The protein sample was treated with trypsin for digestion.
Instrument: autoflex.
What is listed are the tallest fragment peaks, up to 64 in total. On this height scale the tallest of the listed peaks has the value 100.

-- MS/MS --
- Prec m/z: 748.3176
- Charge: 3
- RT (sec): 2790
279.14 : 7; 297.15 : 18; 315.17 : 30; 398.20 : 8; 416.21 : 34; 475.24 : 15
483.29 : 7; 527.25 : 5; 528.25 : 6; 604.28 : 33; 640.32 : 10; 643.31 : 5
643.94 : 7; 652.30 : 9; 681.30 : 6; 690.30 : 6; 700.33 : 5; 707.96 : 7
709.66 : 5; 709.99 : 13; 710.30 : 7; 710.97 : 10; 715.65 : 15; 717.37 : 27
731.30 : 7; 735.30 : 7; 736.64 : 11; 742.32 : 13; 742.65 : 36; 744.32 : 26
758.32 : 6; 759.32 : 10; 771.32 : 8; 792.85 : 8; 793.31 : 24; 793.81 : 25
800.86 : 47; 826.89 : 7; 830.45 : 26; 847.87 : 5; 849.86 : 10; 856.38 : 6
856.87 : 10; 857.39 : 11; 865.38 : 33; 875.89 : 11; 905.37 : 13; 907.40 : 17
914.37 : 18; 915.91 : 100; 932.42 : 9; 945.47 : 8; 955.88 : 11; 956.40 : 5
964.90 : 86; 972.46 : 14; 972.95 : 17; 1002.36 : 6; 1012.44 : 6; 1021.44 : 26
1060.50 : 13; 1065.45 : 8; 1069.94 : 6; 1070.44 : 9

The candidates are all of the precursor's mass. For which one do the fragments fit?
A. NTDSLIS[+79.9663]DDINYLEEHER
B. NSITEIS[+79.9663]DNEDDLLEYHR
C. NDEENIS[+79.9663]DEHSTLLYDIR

B = NSITEIS[+79.9663]DNEDDLLEYHR.

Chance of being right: 99%
Ions assigned: [(297.15, "b3-H2O"), (315.17, "b3"), (398.20, "b4-H2O"), (416.21, "b4"), (475.24, "y3"), (527.25, "b5-H2O"), (604.28, "y4"), (640.32, "b6-H2O"), (652.30, "y10++"), (710.30, "y17+++"), (715.65, "precursor-H3PO4+++"), (717.37, "y5"), (742.32, "precursor-H2O+++"), (742.65, "precursor-NH3+++"), (744.32, "y12-H3PO4++"), (793.31, "y12++"), (793.81, "y12++ isotope"), (800.86, "y13-H3PO4++"), (830.45, "y6"), (849.86, "y13++"), (865.38, "y14-H3PO4++"), (905.37, "y14-H2O++"), (914.37, "y14++"), (915.91, "y15-H3PO4++"), (945.47, "y7"), (955.88, "y15-H2O++"), (964.90, "y15++"), (1012.44, "y16-H2O++"), (1021.44, "y16++"), (1060.50, "y8")]